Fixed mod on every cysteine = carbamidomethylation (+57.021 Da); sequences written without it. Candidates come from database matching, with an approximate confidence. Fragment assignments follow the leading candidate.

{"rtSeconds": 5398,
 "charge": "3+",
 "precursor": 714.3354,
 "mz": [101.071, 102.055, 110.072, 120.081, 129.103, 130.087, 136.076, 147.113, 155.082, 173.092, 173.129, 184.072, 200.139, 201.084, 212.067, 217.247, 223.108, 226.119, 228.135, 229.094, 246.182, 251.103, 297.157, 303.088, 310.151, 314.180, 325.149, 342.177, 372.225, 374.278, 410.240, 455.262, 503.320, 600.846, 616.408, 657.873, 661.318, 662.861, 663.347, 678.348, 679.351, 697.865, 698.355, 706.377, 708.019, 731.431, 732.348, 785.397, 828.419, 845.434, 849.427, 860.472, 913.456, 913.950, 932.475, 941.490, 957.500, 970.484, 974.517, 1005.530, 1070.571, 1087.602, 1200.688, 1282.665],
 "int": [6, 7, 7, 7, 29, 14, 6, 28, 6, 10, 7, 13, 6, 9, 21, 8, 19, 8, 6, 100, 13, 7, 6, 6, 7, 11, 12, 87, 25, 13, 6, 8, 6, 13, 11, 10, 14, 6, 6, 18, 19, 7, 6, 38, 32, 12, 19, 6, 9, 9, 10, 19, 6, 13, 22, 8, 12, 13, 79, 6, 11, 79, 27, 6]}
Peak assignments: {"129.103": "y1-H2O", "147.113": "y1", "372.225": "y3", "932.475": "y9", "732.348": "y7", "223.108": "a2", "661.318": "y6", "130.087": "y1-NH3", "828.419": "y8-NH3", "845.434": "y8", "102.055": "imm(E)", "251.103": "b2", "136.076": "imm(Y)", "101.071": "imm(Q)"}
Sequence: SYECQAQQTISLASSDPQK
Est. probability: 90%
Modified residues: only the fixed ones
Theoretical neutral mass: 2139.9743 Da
Explained intensity: 20%
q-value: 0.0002
Protein's organism: Homo sapiens
Observed mass: 2139.984 Da
Order taken from the database: S1-Y2, E3-I10, S14-D16, P17-Q18
Likely co-fragmented peptide: NNLLNEDLEKVK, charge 2, m/z 714.89; its peaks: b2 229.094, y2 246.182, b3 342.177, y3 374.278, b4 455.262, y4 503.320, y5 616.408, y6 731.431, y7 860.472, y8 974.517, y9 1087.602, y10 1200.688, b11 1282.665

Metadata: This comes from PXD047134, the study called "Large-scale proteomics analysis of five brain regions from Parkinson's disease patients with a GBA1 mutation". This one is from Homo sapiens. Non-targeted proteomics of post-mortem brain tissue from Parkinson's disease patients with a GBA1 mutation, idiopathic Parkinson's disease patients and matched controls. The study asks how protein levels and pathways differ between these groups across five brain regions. Sample conditions: material: brain tissue; clinical group: idiopathic Parkinson's disease. Proteolysis was carried out with trypsin. Setup: Q Exactive HF, HCD.